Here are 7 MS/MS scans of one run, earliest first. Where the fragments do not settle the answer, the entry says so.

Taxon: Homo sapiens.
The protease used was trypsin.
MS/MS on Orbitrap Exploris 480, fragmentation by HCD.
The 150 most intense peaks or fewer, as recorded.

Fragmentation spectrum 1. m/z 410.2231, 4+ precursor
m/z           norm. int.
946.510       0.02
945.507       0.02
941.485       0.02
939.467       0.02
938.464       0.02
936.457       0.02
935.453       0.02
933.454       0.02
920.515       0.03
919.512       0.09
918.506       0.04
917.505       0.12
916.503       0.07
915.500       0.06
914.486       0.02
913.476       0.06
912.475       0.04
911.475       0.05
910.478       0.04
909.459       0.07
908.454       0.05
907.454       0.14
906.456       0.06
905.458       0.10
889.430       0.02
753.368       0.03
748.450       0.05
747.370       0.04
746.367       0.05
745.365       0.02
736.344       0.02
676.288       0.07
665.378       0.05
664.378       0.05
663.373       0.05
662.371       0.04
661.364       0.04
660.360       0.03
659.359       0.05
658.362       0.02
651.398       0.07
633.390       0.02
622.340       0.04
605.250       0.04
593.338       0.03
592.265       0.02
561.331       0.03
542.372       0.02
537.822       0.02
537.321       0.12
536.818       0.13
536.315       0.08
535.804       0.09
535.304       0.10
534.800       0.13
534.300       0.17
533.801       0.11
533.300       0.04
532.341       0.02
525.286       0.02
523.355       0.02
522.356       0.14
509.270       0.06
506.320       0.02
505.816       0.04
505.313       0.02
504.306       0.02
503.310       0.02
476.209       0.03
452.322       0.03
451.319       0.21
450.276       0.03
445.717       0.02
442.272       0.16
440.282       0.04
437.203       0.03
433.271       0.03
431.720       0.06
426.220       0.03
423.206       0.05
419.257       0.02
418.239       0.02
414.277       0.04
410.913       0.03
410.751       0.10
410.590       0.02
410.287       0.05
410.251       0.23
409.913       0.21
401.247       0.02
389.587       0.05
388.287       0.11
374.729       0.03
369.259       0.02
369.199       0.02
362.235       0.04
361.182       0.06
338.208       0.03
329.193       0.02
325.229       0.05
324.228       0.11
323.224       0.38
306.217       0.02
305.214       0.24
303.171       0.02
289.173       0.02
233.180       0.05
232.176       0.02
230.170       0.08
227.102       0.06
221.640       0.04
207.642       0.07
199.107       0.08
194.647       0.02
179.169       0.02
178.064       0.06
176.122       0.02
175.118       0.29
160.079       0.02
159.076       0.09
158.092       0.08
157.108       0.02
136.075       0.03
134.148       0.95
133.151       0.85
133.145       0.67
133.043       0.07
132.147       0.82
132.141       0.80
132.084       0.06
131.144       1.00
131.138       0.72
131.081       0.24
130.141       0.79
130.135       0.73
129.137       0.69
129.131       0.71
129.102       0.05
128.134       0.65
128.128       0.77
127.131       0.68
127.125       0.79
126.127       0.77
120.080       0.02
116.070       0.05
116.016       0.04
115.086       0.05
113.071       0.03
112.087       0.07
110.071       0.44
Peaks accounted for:
451.319 → y_1
522.356 → y_2
651.398 → y_3
748.450 → y_4
374.729 → y_4^2+
753.368 → b_3
445.717 → b_4^2+
633.390 → y_3-H2O
736.344 → b_3-NH3
437.203 → b_4-NH3^2+
110.071 → immonium H
133.043 → immonium C(cam)
305.214 → intact tag
126.127 → reporter
127.125 → reporter
127.131 → reporter
128.128 → reporter
128.134 → reporter
129.131 → reporter
129.137 → reporter
130.135 → reporter
130.141 → reporter
131.138 → reporter
131.144 → reporter
132.141 → reporter
132.147 → reporter
133.145 → reporter
133.151 → reporter
134.148 → reporter
306.217 → intact tag 13C
452.322 → y_1 13C
523.355 → y_2 13C
Possible sequences: {"C(cam)C(cam)K(tmtpro)HPEAK(tmtpro)": 0.80, "other": 0.20}

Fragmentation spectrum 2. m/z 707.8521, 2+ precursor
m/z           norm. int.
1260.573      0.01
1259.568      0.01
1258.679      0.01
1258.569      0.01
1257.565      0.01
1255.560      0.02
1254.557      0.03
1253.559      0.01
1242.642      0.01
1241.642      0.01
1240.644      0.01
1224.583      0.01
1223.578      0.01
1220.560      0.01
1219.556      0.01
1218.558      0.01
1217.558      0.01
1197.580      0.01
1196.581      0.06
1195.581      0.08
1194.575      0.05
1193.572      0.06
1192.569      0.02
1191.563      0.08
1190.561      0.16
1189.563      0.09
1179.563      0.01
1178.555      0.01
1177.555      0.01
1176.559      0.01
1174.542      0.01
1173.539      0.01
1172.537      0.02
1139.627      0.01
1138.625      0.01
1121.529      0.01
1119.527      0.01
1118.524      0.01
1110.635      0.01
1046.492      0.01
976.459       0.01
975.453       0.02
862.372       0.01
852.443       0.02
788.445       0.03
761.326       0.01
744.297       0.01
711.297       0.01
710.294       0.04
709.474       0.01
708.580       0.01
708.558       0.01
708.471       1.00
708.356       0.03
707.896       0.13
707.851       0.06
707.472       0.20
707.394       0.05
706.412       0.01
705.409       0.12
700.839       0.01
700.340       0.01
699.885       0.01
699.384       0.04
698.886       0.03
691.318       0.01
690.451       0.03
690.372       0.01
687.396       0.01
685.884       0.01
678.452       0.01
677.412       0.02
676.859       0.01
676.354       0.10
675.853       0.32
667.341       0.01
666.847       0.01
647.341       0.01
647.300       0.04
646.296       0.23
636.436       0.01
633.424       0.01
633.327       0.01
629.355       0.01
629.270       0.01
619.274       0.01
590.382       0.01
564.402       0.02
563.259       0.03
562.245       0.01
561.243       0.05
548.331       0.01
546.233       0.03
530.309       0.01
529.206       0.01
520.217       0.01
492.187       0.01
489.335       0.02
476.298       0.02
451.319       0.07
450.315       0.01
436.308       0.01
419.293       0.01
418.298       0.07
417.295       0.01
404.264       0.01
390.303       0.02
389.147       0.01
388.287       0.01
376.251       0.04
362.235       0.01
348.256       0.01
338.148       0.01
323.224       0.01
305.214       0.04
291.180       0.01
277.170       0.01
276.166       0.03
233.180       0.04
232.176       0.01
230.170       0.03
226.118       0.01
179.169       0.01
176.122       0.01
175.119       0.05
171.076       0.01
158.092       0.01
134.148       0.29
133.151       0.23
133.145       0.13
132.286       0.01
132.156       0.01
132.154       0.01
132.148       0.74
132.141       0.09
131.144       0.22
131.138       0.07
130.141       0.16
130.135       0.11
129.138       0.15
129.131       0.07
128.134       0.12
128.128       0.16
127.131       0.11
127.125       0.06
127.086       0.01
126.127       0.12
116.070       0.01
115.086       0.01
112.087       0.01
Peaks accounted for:
175.119 → y_1
338.148 → y_2
563.259 → y_4
710.294 → y_5
376.251 → b_1
489.335 → b_2
590.382 → b_3
705.409 → b_4
852.443 → b_5
158.092 → y_1-NH3
546.233 → y_4-NH3
646.296 → y_5-CH4SO
761.326 → y_6-CH4SO
862.372 → y_7-CH4SO
975.453 → y_8-CH4SO
687.396 → b_4-H2O
788.445 → b_5-CH4SO
348.256 → a_1
677.412 → a_4
675.853 → parent-CH4SO^2+
707.851 → parent^2+
112.087 → immonium R-NH3
305.214 → intact tag
126.127 → reporter
127.125 → reporter
127.131 → reporter
128.128 → reporter
128.134 → reporter
129.131 → reporter
129.138 → reporter
130.135 → reporter
130.141 → reporter
131.138 → reporter
131.144 → reporter
132.141 → reporter
132.148 → reporter
132.154 → reporter
133.145 → reporter
133.151 → reporter
134.148 → reporter
176.122 → y_1 13C
647.300 → y_5-CH4SO 13C
676.354 → parent-CH4SO^2+ 13C
676.859 → parent-CH4SO^2+ 13C2
706.412 → b_4 13C
708.356 → parent^2+ 13C
711.297 → y_5 13C
976.459 → y_8-CH4SO 13C
Possible sequences: {"(tmtpro)-ALTDM(ox)PQM(diox)R": 0.90}

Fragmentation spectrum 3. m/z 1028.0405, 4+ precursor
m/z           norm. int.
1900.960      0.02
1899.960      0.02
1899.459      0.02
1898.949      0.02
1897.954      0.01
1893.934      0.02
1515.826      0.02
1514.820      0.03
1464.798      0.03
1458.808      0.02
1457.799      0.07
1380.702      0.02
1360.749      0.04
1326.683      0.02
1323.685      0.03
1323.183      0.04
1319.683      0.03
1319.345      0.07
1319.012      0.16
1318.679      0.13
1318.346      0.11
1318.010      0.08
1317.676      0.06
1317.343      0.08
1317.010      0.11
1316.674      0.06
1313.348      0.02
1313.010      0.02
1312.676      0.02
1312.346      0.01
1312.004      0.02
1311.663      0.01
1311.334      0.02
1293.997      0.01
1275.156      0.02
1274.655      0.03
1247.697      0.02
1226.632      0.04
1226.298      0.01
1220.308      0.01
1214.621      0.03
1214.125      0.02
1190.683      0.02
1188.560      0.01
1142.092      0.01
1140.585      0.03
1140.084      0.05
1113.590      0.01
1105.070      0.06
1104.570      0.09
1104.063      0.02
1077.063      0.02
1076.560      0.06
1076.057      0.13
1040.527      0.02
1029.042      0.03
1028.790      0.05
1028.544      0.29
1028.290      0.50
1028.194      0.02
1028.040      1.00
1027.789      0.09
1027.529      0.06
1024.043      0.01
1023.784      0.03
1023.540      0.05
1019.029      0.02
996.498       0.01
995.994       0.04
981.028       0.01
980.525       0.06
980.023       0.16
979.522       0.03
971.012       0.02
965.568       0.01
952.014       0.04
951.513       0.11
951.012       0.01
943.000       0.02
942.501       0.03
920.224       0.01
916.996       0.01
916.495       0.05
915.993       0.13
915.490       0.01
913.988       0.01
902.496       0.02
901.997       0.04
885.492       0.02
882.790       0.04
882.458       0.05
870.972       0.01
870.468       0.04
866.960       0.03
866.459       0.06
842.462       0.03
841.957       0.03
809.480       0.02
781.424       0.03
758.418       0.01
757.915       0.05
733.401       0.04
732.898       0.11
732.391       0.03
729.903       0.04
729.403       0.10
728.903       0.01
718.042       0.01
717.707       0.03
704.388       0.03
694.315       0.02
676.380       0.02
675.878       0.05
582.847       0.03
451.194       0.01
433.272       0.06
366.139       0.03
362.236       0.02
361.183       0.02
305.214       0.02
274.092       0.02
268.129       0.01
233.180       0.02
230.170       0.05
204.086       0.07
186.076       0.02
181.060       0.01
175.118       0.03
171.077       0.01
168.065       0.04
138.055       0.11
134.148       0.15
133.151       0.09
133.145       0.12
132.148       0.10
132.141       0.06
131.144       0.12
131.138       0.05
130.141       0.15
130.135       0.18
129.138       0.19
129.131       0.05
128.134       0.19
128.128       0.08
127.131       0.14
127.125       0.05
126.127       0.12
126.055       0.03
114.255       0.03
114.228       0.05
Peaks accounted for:
175.118 → y_1
361.183 → y_3
1190.683 → y_8
1247.697 → y_9
1360.749 → y_10
1457.799 → y_11
729.403 → y_11^2+
1514.820 → y_12
757.915 → y_12^2+
841.957 → y_14^2+
870.468 → y_15^2+
913.988 → y_16^2+
942.501 → y_17^2+
971.012 → y_18^2+
1076.057 → y_20^2+
717.707 → y_20^3+
1104.570 → y_21^2+
1140.084 → y_22^2+
1274.655 → y_25^2+
1323.183 → y_26^2+
882.458 → y_26^3+
1226.298 → y_34^3+
362.236 → b_1
433.272 → b_2
732.391 → b_5
582.847 → b_6^2+
675.878 → b_8^2+
704.388 → b_9^2+
1464.798 → b_10
732.898 → b_10^2+
781.424 → b_11^2+
866.459 → b_13^2+
915.993 → b_14^2+
951.513 → b_15^2+
980.023 → b_16^2+
1113.590 → b_19^2+
1142.092 → b_20^2+
1214.125 → b_22^2+
1326.683 → b_25^2+
1023.540 → parent-H2O^4+
1023.784 → parent-NH3^4+
1028.040 → parent^4+
171.077 → internal P(ox)G
268.129 → internal GPP(ox)
305.214 → intact tag
126.127 → reporter
127.125 → reporter
127.131 → reporter
128.128 → reporter
128.134 → reporter
129.131 → reporter
129.138 → reporter
130.135 → reporter
130.141 → reporter
131.138 → reporter
131.144 → reporter
132.141 → reporter
132.148 → reporter
133.145 → reporter
133.151 → reporter
134.148 → reporter
676.380 → b_8^2+ 13C
718.042 → y_20^3+ 13C
729.903 → y_11^2+ 13C
733.401 → b_10^2+ 13C
758.418 → y_12^2+ 13C
842.462 → y_14^2+ 13C
866.960 → b_13^2+ 13C
870.972 → y_15^2+ 13C
882.790 → y_26^3+ 13C
916.495 → b_14^2+ 13C
916.996 → b_14^2+ 13C2
943.000 → y_17^2+ 13C
952.014 → b_15^2+ 13C
980.525 → b_16^2+ 13C
981.028 → b_16^2+ 13C2
1024.043 → parent-NH3^4+ 13C
1028.290 → parent^4+ 13C
1028.544 → parent^4+ 13C2
1028.790 → parent^4+ 13C3
1076.560 → y_20^2+ 13C
1077.063 → y_20^2+ 13C2
1105.070 → y_21^2+ 13C
1140.585 → y_22^2+ 13C
1214.621 → b_22^2+ 13C
1226.632 → y_34^3+ 13C
1275.156 → y_25^2+ 13C
1323.685 → y_26^2+ 13C
1458.808 → y_11 13C
1515.826 → y_12 13C
Possible sequences: {"(tmtpro)-GAP(ox)GEK(tmtpro)GEGGPP(ox)GVAGPP(ox)GGSGPAGPP(ox)GP(ox)QGVK(tmtpro)GER": 0.65, "other": 0.35}

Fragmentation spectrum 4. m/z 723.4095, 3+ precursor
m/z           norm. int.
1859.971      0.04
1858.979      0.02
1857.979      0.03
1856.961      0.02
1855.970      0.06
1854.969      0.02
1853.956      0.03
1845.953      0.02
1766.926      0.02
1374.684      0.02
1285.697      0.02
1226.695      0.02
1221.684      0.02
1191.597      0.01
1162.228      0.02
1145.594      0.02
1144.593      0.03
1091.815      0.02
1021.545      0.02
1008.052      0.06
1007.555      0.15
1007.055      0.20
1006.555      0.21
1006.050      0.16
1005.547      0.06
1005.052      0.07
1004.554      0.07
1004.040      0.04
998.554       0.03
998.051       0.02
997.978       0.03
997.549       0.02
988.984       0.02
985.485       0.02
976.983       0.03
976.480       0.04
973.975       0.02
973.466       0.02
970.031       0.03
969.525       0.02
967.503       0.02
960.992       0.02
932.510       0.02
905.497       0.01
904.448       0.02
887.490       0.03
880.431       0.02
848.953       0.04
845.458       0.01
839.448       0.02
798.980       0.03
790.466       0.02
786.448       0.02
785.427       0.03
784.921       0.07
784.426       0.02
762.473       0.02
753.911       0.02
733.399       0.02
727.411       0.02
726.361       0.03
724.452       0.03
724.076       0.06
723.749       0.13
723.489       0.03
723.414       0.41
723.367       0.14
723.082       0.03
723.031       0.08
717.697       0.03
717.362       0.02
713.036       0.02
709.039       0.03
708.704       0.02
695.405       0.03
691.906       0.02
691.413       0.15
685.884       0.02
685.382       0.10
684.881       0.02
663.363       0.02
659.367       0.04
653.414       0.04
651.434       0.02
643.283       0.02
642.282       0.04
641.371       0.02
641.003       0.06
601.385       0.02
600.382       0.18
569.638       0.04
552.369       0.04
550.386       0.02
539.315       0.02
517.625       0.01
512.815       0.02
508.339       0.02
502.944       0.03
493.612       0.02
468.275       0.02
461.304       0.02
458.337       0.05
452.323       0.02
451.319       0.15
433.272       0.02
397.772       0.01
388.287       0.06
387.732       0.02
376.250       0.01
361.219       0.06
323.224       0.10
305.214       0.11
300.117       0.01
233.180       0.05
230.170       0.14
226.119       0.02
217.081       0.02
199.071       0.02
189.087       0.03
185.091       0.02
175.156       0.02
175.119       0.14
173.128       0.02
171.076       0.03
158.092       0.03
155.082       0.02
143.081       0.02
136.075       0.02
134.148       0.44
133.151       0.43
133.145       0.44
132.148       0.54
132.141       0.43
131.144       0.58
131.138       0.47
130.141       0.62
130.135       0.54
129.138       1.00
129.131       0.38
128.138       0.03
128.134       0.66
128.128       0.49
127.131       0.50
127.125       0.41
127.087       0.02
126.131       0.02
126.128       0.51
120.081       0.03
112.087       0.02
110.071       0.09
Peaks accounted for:
175.119 → y_1
600.382 → y_5
786.448 → y_7
887.490 → y_8
1144.593 → y_10
1374.684 → y_12
397.772 → b_2^2+
512.815 → b_4^2+
641.371 → b_6^2+
727.411 → b_8^2+
784.921 → b_9^2+
848.953 → b_10^2+
905.497 → b_11^2+
997.549 → b_13^2+
158.092 → y_1-NH3
112.087 → immonium R-NH3
305.214 → intact tag
126.128 → reporter
126.131 → reporter
127.125 → reporter
127.131 → reporter
128.128 → reporter
128.134 → reporter
128.138 → reporter
129.131 → reporter
129.138 → reporter
130.135 → reporter
130.141 → reporter
131.138 → reporter
131.144 → reporter
132.141 → reporter
132.148 → reporter
133.145 → reporter
133.151 → reporter
134.148 → reporter
601.385 → y_5 13C
785.427 → b_9^2+ 13C
998.051 → b_13^2+ 13C
998.554 → b_13^2+ 13C2
1145.594 → y_10 13C
Possible sequences: {"(tmtpro)-GK(tmtpro)TEQQ(deam)TADQLLAR": 0.55, "(tmtpro)-GK(tmtpro)TEQ(deam)QTADQLLAR": 0.45}
Too few site-determining ions to place the modification firmly.

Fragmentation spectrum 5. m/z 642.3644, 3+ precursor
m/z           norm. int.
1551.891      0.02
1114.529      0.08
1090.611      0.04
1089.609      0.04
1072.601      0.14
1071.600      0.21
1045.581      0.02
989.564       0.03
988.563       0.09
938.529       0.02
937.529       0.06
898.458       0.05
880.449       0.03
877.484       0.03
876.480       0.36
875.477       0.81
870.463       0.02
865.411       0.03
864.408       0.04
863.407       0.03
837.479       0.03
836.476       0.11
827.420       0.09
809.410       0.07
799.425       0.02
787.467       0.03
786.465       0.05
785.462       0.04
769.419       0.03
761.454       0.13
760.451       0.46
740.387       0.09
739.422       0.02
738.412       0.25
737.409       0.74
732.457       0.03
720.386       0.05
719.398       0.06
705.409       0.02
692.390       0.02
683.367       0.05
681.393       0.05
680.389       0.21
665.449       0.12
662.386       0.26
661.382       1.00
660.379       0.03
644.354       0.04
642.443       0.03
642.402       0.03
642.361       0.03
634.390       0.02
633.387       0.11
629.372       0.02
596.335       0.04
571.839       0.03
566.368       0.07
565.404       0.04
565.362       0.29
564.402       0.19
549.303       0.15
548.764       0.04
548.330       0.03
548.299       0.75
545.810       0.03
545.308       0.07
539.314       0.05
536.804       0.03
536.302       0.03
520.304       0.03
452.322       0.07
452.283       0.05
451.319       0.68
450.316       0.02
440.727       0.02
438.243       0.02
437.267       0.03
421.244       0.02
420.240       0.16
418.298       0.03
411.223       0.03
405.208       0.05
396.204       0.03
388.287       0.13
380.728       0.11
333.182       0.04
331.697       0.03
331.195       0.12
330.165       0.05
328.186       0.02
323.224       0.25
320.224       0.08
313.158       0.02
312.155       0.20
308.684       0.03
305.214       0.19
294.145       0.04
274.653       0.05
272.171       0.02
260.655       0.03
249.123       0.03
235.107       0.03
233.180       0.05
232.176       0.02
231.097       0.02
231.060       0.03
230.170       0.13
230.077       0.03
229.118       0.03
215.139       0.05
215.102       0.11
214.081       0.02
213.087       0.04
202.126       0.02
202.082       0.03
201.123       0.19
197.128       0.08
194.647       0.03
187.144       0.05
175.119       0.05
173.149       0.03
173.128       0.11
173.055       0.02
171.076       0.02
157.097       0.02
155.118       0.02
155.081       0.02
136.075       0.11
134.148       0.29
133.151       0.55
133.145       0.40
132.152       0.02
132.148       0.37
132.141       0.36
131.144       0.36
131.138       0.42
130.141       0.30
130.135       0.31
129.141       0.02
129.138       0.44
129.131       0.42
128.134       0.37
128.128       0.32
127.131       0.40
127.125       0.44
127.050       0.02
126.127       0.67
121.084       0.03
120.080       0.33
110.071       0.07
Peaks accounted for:
451.319 → y_1
565.362 → y_2
680.389 → y_3
737.409 → y_4
836.476 → y_5
937.529 → y_6
420.240 → b_1
548.299 → b_2
661.382 → b_3
760.451 → b_4
875.477 → b_5
988.563 → b_6
1089.609 → b_7
548.330 → y_2-NH3
719.398 → y_4-H2O
720.386 → y_4-NH3
644.354 → b_3-NH3
1071.600 → b_7-H2O
520.304 → a_2
633.387 → a_3
732.457 → a_4
642.361 → parent^3+
157.097 → internal VG
173.055 → internal GN(deam)
173.128 → internal TV-CO
187.144 → internal LT-CO
197.128 → internal LT-H2O
201.123 → internal TV
202.082 → internal N(deam)N-CO
215.102 → internal VD
215.139 → internal LT
229.118 → internal DL
230.077 → internal N(deam)N
312.155 → internal DLT-H2O
328.186 → internal IVD
330.165 → internal DLT
305.214 → intact tag
126.127 → reporter
127.125 → reporter
127.131 → reporter
128.128 → reporter
128.134 → reporter
129.131 → reporter
129.138 → reporter
129.141 → reporter
130.135 → reporter
130.141 → reporter
131.138 → reporter
131.144 → reporter
132.141 → reporter
132.148 → reporter
132.152 → reporter
133.145 → reporter
133.151 → reporter
134.148 → reporter
202.126 → internal TV 13C
313.158 → internal DLT-H2O 13C
421.244 → b_1 13C
452.322 → y_1 13C
549.303 → b_2 13C
566.368 → y_2 13C
634.390 → a_3 13C
662.386 → b_3 13C
681.393 → y_3 13C
738.412 → y_4 13C
739.422 → y_4 13C2
761.454 → b_4 13C
837.479 → y_5 13C
876.480 → b_5 13C
877.484 → b_5 13C2
938.529 → y_6 13C
989.564 → b_6 13C
1072.601 → b_7-H2O 13C
1090.611 → b_7 13C
Possible sequences: {"(tmtpro)-DQIVDLTVGN(deam)NK(tmtpro)": 0.98}

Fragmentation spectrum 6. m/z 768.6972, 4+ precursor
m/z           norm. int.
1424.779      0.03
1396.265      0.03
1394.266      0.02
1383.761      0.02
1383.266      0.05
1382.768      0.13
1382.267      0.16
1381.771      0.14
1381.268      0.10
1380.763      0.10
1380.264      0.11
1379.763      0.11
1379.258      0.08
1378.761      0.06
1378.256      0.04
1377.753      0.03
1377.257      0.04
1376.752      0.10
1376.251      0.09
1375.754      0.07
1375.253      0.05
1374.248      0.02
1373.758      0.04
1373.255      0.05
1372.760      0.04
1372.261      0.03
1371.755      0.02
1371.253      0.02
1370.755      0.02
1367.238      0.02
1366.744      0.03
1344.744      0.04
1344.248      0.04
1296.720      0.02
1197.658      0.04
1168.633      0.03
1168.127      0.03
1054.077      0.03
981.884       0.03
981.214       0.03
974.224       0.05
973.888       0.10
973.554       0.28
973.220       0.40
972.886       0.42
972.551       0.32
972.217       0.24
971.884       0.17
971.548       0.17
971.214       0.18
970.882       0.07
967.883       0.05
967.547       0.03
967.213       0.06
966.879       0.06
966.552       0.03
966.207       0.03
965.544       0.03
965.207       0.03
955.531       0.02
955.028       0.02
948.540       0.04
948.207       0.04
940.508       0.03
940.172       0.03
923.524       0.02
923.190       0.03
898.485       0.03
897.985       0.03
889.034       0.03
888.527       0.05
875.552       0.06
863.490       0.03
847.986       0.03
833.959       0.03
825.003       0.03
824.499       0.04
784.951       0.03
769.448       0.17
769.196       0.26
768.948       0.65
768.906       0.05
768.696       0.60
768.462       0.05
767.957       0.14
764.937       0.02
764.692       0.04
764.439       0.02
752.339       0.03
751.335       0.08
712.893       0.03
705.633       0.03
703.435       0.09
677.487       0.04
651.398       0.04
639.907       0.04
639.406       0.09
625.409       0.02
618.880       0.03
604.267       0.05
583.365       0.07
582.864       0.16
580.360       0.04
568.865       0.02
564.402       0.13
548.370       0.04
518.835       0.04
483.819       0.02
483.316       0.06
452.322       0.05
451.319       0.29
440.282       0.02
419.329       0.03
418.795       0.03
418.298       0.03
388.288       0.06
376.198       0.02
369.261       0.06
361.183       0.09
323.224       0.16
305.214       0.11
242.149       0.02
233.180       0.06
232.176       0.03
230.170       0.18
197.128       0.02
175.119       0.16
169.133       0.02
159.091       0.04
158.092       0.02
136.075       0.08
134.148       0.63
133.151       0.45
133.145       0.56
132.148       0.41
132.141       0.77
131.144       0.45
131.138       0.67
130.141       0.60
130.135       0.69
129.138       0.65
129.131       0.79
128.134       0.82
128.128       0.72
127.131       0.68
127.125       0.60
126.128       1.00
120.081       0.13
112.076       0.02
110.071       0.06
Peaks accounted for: none made
Possible sequences: no peptide assigned

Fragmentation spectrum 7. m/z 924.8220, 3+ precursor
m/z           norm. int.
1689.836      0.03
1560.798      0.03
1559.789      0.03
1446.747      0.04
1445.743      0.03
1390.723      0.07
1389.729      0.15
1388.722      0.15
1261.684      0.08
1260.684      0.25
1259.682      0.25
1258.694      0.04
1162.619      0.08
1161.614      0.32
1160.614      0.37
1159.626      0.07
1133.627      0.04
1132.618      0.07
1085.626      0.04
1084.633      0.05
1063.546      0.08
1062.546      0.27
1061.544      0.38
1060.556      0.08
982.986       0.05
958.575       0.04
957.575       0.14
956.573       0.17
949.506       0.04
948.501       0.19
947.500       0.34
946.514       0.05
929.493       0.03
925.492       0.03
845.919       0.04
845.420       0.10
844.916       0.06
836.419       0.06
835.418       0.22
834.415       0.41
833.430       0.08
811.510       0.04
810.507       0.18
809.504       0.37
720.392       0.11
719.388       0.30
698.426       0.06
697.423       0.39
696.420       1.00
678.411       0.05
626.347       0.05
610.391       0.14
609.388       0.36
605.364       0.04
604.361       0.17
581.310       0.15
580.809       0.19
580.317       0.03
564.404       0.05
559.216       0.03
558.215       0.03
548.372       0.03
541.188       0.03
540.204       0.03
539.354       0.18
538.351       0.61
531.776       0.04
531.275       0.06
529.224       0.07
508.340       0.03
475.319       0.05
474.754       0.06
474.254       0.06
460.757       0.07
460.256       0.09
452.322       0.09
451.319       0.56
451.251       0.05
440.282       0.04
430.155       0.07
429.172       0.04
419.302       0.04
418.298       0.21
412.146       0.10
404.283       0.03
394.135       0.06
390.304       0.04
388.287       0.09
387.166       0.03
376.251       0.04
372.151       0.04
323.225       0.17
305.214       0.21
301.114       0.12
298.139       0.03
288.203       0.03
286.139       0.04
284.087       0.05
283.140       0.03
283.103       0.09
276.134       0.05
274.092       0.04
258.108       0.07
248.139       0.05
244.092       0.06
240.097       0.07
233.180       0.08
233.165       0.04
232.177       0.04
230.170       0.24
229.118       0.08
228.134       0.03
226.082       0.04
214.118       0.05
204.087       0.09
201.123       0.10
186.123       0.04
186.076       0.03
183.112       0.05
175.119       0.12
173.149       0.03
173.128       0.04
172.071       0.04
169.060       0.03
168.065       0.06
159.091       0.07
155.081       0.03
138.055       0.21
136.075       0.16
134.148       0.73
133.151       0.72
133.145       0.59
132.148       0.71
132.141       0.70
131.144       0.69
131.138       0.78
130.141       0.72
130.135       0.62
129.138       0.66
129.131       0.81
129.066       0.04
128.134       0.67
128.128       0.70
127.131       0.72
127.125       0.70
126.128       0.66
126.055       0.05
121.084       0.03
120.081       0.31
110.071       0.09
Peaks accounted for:
451.319 → y_1
538.351 → y_2
609.388 → y_3
696.420 → y_4
809.504 → y_5
956.573 → y_6
1084.633 → y_7
418.298 → b_1
475.319 → b_2
604.361 → b_3
719.388 → b_4
834.415 → b_5
947.500 → b_6
1061.544 → b_7
1160.614 → b_8
1259.682 → b_9
1388.722 → b_10
1445.743 → b_11
1559.789 → b_12
678.411 → y_4-H2O
929.493 → b_6-H2O
390.304 → a_1
1132.618 → a_8
172.071 → internal GN
173.128 → internal IS-CO
183.112 → internal IS-H2O
186.123 → internal NV-CO
201.123 → internal IS
214.118 → internal NV
226.082 → internal NE-H2O
228.134 → internal IN
229.118 → internal N(deam)I
240.097 → internal EQ-H2O
244.092 → internal NE
248.139 → internal QF-CO
258.108 → internal EQ
276.134 → internal QF
283.103 → internal EGN-H2O
286.139 → internal VEG
301.114 → internal EGN
372.151 → internal NEQ
429.172 → internal GNEQ
430.155 → internal EGNE
120.081 → immonium F
305.214 → intact tag
126.128 → reporter
127.125 → reporter
127.131 → reporter
128.128 → reporter
128.134 → reporter
129.131 → reporter
129.138 → reporter
130.135 → reporter
130.141 → reporter
131.138 → reporter
131.144 → reporter
132.141 → reporter
132.148 → reporter
133.145 → reporter
133.151 → reporter
134.148 → reporter
121.084 → immonium F 13C
419.302 → b_1 13C
452.322 → y_1 13C
539.354 → y_2 13C
605.364 → b_3 13C
610.391 → y_3 13C
697.423 → y_4 13C
698.426 → y_4 13C2
720.392 → b_4 13C
810.507 → y_5 13C
811.510 → y_5 13C2
835.418 → b_5 13C
836.419 → b_5 13C2
948.501 → b_6 13C
949.506 → b_6 13C2
957.575 → y_6 13C
958.575 → y_6 13C2
1062.546 → b_7 13C
1063.546 → b_7 13C2
1133.627 → a_8 13C
1161.614 → b_8 13C
1162.619 → b_8 13C2
1260.684 → b_9 13C
1261.684 → b_9 13C2
1389.729 → b_10 13C
1390.723 → b_10 13C2
1446.747 → b_11 13C
1560.798 → b_12 13C
Possible sequences: {"(tmtpro)-LGEDN(deam)INVVEGNEQFISASK(tmtpro)": 0.98}